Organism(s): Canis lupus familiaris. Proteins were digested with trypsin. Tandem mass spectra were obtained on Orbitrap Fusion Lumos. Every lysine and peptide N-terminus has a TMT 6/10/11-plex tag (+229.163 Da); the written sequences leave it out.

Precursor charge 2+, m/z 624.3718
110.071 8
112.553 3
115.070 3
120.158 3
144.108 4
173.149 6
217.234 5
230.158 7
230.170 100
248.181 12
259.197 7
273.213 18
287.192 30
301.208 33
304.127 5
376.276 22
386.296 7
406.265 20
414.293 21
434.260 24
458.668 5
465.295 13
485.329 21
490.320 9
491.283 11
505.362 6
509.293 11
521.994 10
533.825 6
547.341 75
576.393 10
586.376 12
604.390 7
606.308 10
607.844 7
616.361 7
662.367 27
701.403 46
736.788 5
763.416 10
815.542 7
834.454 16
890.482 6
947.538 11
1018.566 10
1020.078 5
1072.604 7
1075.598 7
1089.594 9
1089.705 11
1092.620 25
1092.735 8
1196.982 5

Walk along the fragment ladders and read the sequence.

The precursor at m/z 624.3718 with charge 2+ has a neutral mass of 1246.729 Da.

The y ladder begins at 19.018 (water plus a proton) and is read from the C-terminus:
y1 376.276: +357.258 = K(+229.16)
y2 490.320: +114.044 = N
y3 547.341: +57.021 = G
y4 662.367: +115.026 = D
y5 763.416: +101.049 = T
y6 834.454: +71.038 = A
y7 947.538: +113.084 = L/I
Mass difference, last y ion to MH+: 300.20 = A with the terminal +229.16

b fragments, read from the N-terminus, starting with one proton (1.007):
b1 301.208: +300.201 = A with the terminal +229.16
b2 414.293: +113.085 = L/I
b3 485.329: +71.036 = A
b4 586.376: +101.047 = T
b5 701.403: +115.027 = D
Remainder from the last b ion to MH+ minus water: 528.32 = residues left unassigned

Peptide: ALATDGNK | calculated mass: 1246.729 Da. Telling L from I takes more than these masses.

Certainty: 0.99
Fragment ions: y1 +K (376.276); y2 +N (490.320); y3 +G (547.341); y4 +D (662.367); y5 +T (763.416); y6 +A (834.454); y7 +L (947.538); b1 +A (301.208); b2 +L (414.293); b3 +A (485.329); b4 +T (586.376); b5 +D (701.403); a1 (273.213); a2 (386.296); cleaved tag (230.170)